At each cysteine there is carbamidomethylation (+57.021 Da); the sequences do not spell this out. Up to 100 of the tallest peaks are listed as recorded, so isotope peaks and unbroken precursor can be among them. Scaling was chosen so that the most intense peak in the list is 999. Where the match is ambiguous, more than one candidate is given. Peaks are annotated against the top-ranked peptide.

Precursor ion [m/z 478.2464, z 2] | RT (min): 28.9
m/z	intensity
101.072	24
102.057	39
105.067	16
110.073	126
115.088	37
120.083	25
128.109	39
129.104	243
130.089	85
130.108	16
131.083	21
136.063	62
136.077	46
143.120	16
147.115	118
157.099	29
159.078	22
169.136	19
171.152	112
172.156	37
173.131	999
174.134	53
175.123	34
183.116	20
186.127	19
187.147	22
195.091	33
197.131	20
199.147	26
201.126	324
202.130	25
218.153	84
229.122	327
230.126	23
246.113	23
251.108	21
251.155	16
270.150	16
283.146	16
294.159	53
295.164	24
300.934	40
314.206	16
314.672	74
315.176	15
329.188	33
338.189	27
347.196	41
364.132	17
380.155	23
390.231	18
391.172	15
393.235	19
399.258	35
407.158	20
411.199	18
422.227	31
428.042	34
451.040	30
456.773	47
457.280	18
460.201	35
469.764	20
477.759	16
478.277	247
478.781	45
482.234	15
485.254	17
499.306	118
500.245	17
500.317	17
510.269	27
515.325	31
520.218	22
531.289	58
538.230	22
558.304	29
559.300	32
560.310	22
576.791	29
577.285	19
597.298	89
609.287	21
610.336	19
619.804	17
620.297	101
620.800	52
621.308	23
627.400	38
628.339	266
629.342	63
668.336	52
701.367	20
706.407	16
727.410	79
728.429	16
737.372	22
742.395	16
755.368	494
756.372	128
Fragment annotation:
147.115	y1
218.153	y2
347.196	y3
510.269	y4
597.298	y5
668.336	y6
755.368	y7
201.126	b2
129.104	y1-18
130.089	y1-17
329.188	y3-18
183.116	b2-18
270.150	b3-18
173.131	a2
131.083	internal SA-28
159.078	internal SA
246.113	internal SAS
251.108	internal SY
102.057	immonium E
136.077	immonium Y
130.108	y1-18 isotope
174.134	a2 isotope
202.130	b2 isotope
756.372	y7 isotope
Peptide call: SISASYEAK - confident
PTMs: none
Precursor error: +13.0 ppm
Intensity explained: 48%
Bonds covered: 7 of 8
Source protein: ATP-dependent Clp protease proteolytic subunit (CNY62_02470, A0A1D2L6Y7)
Position in protein: 129-137
Taxon: Brochothrix thermosphacta
Precursor neutral mass: 954.478 Da
Stretches of unproven order: S1-I2

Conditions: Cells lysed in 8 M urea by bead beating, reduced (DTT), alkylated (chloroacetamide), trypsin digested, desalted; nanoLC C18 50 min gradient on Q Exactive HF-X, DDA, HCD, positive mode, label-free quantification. Experimental condition: material: bacterial cells; medium: meat simulation medium; time: exponential growth phase. Proteins were proteolysed with trypsin. The instrument was Q Exactive HF-X, and the fragmentation method was HCD.